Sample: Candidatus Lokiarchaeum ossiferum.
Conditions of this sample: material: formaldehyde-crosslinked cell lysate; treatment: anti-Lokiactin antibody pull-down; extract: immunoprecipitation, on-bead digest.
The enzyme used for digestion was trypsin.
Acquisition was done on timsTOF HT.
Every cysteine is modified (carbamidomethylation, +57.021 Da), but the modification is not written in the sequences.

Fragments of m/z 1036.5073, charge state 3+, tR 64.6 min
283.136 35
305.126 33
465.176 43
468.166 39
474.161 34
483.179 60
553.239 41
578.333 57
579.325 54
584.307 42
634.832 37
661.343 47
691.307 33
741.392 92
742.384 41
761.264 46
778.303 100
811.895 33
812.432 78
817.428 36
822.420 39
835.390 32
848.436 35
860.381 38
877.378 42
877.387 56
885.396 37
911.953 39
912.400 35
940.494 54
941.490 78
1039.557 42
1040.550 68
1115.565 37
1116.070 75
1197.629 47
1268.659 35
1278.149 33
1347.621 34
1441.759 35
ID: DASSSAMQVEGGIITGYTAASAVQAYGFNIK (prob. 0.90)
Modifications: none
Precursor mass error: +2.7 ppm
Matched intensity: 40%
Bonds covered: 9 of 30
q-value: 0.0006
Protein: Flagellin (NEF87_004452, A0ABY6HXB8)
Location: 63-93
Order not fixed by the main ion series: D1-Q8, E10-A19, S21-A22, G27-K31
Assignments: 778.303 is b8; 741.392 is y6; 812.432 is y7; 1116.070 is y22 2+; 578.333 is y5; 940.494 is y8; 661.343 is y13-H2O 2+; 1197.629 is y11; 1039.557 is y9; 877.378 is b9; 822.420 is y16-NH3 2+; 634.832 is y12 2+; 1268.659 is y12